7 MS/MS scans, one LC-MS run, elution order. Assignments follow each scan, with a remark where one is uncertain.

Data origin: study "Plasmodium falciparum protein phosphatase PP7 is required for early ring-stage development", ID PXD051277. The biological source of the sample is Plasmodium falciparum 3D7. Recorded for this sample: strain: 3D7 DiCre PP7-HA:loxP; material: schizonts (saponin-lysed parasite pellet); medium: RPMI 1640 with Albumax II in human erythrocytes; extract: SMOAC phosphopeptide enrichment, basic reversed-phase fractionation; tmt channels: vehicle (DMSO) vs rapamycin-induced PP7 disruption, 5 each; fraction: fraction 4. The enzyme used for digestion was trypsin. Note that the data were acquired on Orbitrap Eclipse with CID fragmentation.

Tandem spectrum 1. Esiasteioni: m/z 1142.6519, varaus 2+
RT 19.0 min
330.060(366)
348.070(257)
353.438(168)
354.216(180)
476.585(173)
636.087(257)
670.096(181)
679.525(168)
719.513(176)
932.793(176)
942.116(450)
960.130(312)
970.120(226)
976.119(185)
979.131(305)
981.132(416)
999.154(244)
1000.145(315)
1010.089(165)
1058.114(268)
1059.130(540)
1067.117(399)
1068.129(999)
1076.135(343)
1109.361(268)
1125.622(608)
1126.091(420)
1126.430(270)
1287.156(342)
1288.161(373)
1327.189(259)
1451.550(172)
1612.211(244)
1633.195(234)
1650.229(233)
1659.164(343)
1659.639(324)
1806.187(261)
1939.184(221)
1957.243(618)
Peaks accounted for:
- 1125.622: b5
Assignment: (+229.16)-MDEK(+229.16)YSAHK(+229.16)MK(+229.16)
Estimated probability: 45%
Not ruled out: something else, 55%

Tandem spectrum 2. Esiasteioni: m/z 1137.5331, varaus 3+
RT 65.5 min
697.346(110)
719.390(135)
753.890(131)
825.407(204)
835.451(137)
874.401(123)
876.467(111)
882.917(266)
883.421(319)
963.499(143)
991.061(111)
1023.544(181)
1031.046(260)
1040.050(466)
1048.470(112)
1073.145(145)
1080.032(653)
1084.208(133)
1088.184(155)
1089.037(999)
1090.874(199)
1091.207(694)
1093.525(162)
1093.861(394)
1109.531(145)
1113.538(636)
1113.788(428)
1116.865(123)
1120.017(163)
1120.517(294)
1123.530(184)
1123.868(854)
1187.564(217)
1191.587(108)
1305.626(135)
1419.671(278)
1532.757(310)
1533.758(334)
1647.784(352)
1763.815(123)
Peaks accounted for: -
Assignment: no confident match

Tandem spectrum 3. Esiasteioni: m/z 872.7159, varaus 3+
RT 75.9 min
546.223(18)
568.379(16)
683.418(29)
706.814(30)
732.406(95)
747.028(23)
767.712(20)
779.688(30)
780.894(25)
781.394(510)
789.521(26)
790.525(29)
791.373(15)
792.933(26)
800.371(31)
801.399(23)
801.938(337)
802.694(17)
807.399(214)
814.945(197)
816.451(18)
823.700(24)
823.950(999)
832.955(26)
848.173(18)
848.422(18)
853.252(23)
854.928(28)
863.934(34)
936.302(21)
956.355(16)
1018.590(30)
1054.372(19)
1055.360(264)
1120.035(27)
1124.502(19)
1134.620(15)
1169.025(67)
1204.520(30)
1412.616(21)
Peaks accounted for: -
Assignment: unidentified

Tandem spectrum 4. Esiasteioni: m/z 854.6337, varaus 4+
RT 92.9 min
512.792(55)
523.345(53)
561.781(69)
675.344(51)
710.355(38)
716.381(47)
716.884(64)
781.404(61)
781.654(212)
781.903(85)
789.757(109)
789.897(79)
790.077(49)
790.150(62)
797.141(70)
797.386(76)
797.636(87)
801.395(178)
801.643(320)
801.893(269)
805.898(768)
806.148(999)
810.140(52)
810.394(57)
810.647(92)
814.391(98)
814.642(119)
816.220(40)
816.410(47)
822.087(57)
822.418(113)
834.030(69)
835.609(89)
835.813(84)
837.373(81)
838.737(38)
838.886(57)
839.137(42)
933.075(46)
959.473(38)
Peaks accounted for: -
Assignment: unidentified

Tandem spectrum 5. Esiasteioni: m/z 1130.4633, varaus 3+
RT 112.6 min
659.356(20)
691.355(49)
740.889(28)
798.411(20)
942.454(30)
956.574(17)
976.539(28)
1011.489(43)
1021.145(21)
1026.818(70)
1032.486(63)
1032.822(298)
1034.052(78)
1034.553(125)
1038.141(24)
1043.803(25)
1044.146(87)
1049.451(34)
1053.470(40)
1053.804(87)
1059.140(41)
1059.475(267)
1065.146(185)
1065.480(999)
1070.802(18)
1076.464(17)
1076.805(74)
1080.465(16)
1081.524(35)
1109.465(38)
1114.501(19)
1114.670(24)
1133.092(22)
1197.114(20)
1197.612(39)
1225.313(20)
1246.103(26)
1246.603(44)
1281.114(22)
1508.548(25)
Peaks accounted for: -
Assignment: no confident match

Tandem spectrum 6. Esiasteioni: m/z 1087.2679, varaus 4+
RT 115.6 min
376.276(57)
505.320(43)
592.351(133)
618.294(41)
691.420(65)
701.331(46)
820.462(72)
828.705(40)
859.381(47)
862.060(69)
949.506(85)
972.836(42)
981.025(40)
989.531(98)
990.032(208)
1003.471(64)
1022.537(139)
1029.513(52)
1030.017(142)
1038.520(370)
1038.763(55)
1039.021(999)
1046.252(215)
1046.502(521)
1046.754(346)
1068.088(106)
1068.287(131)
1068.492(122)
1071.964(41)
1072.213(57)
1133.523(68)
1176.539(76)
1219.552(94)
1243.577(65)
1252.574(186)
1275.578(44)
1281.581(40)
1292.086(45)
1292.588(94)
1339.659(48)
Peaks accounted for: -
Assignment: not identified

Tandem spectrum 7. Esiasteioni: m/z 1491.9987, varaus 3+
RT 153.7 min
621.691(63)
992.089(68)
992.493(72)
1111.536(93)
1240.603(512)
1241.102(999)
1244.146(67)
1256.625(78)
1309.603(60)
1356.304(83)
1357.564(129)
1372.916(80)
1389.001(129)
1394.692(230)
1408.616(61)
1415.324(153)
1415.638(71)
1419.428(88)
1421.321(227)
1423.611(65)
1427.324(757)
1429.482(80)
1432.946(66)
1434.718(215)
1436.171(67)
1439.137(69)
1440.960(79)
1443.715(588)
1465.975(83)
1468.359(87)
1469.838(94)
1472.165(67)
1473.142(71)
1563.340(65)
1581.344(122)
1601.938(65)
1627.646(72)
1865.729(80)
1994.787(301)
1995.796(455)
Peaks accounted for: -
Assignment: unknown